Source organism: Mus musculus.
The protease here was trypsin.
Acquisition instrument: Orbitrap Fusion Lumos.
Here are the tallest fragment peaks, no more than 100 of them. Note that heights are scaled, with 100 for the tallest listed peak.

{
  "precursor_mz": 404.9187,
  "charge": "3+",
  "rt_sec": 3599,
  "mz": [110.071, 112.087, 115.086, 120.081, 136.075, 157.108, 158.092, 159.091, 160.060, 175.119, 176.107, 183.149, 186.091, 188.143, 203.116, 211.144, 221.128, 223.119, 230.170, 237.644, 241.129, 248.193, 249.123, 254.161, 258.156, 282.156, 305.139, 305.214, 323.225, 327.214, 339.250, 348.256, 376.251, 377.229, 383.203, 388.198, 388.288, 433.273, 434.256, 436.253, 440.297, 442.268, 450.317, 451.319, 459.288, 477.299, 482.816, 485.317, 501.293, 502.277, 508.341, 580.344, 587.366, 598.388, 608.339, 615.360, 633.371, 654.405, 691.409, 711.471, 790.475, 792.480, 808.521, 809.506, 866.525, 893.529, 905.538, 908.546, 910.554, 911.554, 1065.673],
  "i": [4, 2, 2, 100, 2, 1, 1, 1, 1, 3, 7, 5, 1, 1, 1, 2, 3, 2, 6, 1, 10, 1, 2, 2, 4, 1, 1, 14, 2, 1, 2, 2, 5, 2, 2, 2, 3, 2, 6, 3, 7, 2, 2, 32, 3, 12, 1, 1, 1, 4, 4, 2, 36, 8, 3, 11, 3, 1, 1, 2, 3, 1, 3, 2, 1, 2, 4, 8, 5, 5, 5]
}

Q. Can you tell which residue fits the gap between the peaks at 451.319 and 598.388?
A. Taking the difference yields 147.069, in agreement with phenylalanine (F), residue mass 147.068.

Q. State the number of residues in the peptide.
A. 7 residues in total.

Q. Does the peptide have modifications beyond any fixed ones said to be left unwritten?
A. Affirmative: a TMTpro tag on K7.

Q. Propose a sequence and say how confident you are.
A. FTRPLFK[+304.2071]
Certainty: 0.99

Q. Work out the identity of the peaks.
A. 112.087 is imm R-NH3, 120.081 is imm F, 183.149 is internal-PL-CO, 203.116 is b3++, 211.144 is internal-PL, 221.128 is a2+, 249.123 is b2+, 254.161 is internal-RP, 258.156 is internal-TR, 305.214 is whole tag, 377.229 is a3+, 388.198 is b3-NH3+, 451.319 is y1+, 482.816 is y5++, 502.277 is b4+, 587.366 is a5+, 598.388 is y2+, 615.360 is b5+, 711.471 is y3+, 808.521 is y4+, 1065.673 is y6+

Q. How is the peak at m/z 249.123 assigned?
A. The signal at m/z 249.123 is annotated b2+: the first 2 residues (FT), charge 1+.

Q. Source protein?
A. Leukotriene A-4 hydrolase (Lta4h, P24527), residues 567 to 573.

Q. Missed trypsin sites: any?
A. Count: 0.